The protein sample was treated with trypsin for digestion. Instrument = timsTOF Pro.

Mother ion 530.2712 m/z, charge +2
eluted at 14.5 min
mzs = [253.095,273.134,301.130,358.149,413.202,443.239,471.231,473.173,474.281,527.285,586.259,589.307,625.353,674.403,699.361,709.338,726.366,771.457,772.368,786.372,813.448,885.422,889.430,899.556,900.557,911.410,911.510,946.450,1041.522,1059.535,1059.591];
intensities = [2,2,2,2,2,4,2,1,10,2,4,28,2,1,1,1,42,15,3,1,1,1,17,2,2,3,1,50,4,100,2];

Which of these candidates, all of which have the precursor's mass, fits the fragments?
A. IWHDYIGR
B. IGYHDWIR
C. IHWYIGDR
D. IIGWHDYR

Option B, IGYHDWIR.

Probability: 0.99
Identified fragments: 253.095 (int(HD)), 273.134 (int(YH-CO)), 301.130 (int(YH)), 358.149 (int(GYH)), 443.239 (a4), 471.231 (b4), 473.173 (int(GYHD)), 474.281 (y3), 586.259 (b5), 589.307 (y4), 709.338 (y5-NH3), 726.366 (y5), 885.422 (b7), 889.430 (y6), 946.450 (y7), 1059.535 (precursor)